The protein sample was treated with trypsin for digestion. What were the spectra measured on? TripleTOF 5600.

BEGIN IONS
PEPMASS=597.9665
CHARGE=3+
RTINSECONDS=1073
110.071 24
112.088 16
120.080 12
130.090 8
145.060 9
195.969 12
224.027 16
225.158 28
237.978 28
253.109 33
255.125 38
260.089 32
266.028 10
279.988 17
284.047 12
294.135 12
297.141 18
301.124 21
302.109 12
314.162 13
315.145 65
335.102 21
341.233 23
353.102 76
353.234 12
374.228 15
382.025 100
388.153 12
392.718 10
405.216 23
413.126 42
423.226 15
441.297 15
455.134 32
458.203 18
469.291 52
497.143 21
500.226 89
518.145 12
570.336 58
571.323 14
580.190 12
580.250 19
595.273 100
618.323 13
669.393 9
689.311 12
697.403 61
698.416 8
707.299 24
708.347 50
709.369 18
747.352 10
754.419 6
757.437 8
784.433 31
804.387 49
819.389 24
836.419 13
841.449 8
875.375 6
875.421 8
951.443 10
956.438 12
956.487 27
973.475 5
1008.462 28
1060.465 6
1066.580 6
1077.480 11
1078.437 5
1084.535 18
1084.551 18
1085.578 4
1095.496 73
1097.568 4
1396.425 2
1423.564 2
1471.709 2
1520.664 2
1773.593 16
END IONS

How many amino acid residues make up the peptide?
The peptide has 16 residues.

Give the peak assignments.
- 595.27: y5
- 1095.50: y10
- 697.40: b6
- 469.29: b4
- 708.35: y6
- 260.09: internal-SGD
- 784.43: b7
- 1008.46: y9
- 956.49: b9
- 819.39: y7-17
- 341.23: b3
- 405.22: y3-18
- 1084.54: b10
- 112.09: immonium R-17
- 423.23: y3
- 441.30: a4
- 836.42: y7
- 120.08: immonium F
- 1077.48: y10-18
- 392.72: b7^2
- 951.44: y8
- 841.45: b8

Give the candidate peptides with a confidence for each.
RLAQEVSGDQLGDEFK (prob. 0.99)